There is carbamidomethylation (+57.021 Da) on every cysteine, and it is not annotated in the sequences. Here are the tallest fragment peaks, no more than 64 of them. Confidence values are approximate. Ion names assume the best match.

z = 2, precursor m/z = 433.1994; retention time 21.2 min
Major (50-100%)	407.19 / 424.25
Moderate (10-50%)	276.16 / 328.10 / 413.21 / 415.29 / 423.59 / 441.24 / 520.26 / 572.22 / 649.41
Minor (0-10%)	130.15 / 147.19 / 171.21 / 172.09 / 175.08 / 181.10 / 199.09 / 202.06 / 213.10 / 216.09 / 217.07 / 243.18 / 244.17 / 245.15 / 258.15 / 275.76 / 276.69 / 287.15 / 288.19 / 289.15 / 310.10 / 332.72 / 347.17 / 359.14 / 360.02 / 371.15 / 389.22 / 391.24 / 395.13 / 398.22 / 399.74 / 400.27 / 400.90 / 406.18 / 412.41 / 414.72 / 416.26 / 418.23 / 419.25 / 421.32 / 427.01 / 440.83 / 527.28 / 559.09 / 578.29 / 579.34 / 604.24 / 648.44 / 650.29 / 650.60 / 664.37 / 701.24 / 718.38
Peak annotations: 147.19: y1, 199.09: b2-H2O, 258.15: y2-H2O, 276.16: y2, 328.10: b3-H2O, 389.22: y3-H2O, 407.19: y3, 424.25: precursor-H2O^2, 441.24: b4-H2O, 520.26: y4, 572.22: b5-H2O, 649.41: y5, 650.29: y5+i, 701.24: b6-H2O, 718.38: y6-H2O
Peptide matches: {"ESELMEK": "99%"}
PTMs: none
Calculated monoisotopic mass: 864.3899 Da
Share of listed intensity explained: 63%
Backbone bonds with an ion: 5 of 6
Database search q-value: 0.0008
Protein match: Glutamate synthase [NADH] (AB1Y20_018047, A0AB34JQM8)
Protein positions: 747-753
Species: Prymnesium parvum
Order taken from the database: E1-S2

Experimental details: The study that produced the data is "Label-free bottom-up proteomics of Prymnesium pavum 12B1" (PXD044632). Sample: Prymnesium parvum. Experimental condition: strain: 12B1; material: lyophilized cell pellet; extract: tryptic peptides (urea/SDS lysate). The peptides result from digestion with trypsin. Mass spectrometer: Orbitrap Fusion. Fragmentation method: CID. Low-resolution MS/MS; allow 0.5 m/z on fragment masses.